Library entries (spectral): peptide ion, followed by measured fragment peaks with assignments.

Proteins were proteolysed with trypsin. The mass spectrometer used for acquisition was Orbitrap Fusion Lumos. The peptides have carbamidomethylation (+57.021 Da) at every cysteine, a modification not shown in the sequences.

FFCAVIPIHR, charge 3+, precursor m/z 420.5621
(120.081,100) <immonium F>
(129.102,5)
(130.086,2)
(133.043,3) <immonium C(cam)>
(136.076,3)
(143.118,1) <int. AV-CO>
(147.112,6)
(155.081,12)
(165.102,2)
(171.113,1) <int. AV>
(175.119,11) <y1+>
(183.149,3)
(204.080,6) <int. CA-CO>
(217.097,1)
(217.136,2)
(232.075,9) <int. CA>
(240.170,3)
(245.130,1)
(260.143,2)
(267.149,44) <a2+>
(268.164,38)
(278.154,14)
(286.122,1)
(288.134,3)
(295.148,11) <b2+>
(302.151,1)
(308.107,2) <int. FC>
(312.178,8) <y2+>
(323.208,5)
(331.143,10) <int. CAV>
(348.203,1) <int. PIH>
(364.165,4)
(371.211,7)
(379.143,6) <int. FCA>
(391.237,5)
(399.206,9)
(417.215,5)
(425.262,7) <y3+>
(433.186,1)
(435.204,4)
(448.258,13)
(450.218,1)
(455.174,8) <b3+>
(478.213,1) <int. FCAV>
(503.283,3)
(505.288,5) <y4-NH3+>
(522.314,56) <y4+>
(526.210,3) <b4+>
(527.301,4)
(545.311,69)
(597.281,1)
(605.290,2)
(635.397,7) <y5+>
(692.377,5)
(734.466,8) <y6+>
(805.502,5) <y7+>
P(correct): 99%

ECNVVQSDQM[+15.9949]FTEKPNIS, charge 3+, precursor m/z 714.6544
(169.134,30)
(175.119,9)
(185.092,7)
(186.124,11)
(197.129,10)
(212.103,26)
(228.134,11)
(233.132,100)
(240.134,10)
(244.130,7)
(261.127,29)
(261.156,17)
(272.070,23) <b2-H2O+>
(290.081,22) <b2+>
(295.105,22)
(298.177,10)
(313.115,10) <int. QSD-H2O>
(325.187,25) <int. PNI>
(331.126,13) <int. QSD>
(362.176,15)
(374.152,7) <int. CNV>
(386.114,51) <b3-H2O+>
(404.124,22) <b3+>
(408.225,20)
(430.229,31) <y4+>
(440.163,15)
(453.283,7) <int. KPNI>
(457.187,48)
(475.197,15) <a4+>
(479.262,42)
(485.182,37) <b4-H2O+>
(503.195,38) <b4+>
(507.194,7)
(539.232,8)
(541.232,7)
(558.326,15) <y5+>
(584.255,9) <b5-H2O+>
(602.261,13) <b5+>
(649.369,15)
(650.329,7)
(687.368,8) <y6+>
(700.308,14)
(706.309,14)
(750.415,20)
(761.368,8)
(788.413,18) <y7+>
(830.435,8)
(865.443,17)
(914.428,8)
(935.477,22) <y8+>
(966.487,36)
(971.500,23)
(999.498,11)
(1000.488,7)
(1067.537,37)
(1150.580,14)
(1153.561,11)
(1168.588,80)
(1215.569,8)
(1275.583,24)
(1281.657,9)
(1291.645,9)
(1319.617,17)
(1339.585,13)
P(correct): 99%

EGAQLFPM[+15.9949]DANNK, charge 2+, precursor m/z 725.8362
(129.066,7)
(129.102,40) <y1-H2O+>
(130.086,8) <y1-NH3+>
(136.076,26)
(147.112,20) <y1+>
(155.081,9)
(159.092,8)
(171.112,7)
(175.119,23)
(187.071,8) <b2+>
(197.128,12)
(200.139,10)
(212.103,15)
(215.138,35)
(228.134,10)
(240.097,11) <b3-H2O+>
(243.134,23)
(244.166,8)
(257.124,26) <int. GAQ>
(258.144,8)
(275.134,8)
(276.156,10)
(308.167,7)
(368.157,24) <b4-H2O+>
(369.176,7)
(370.207,7) <int. GAQL>
(386.165,7) <b4+>
(399.197,19)
(403.178,11) <y7++>
(414.270,8)
(431.157,8) <int. PM[+15.9949]DA>
(433.266,8)
(446.249,15)
(451.230,8)
(481.243,9) <b5-H2O+>
(529.253,9)
(545.201,7) <int. PM[+15.9949]DAN>
(561.264,7) <y5+>
(575.297,13)
(617.285,24)
(652.820,7)
(661.304,29) <y12++>
(661.823,11)
(688.372,7)
(703.350,7)
(703.865,8)
(708.305,11) <y6+>
(741.350,58) <y7-CH4SO+>
(774.366,19)
(788.332,7) <y7-NH3+>
(805.347,59) <y7+>
(838.372,7)
(848.407,12)
(852.334,11)
(871.401,7)
(879.550,100)
(888.426,24)
(952.413,21) <y8+>
(958.448,8)
(1022.463,9)
(1065.486,9) <y9+>
(1076.504,7)
(1077.490,16)
(1275.630,13)
P(correct): 99%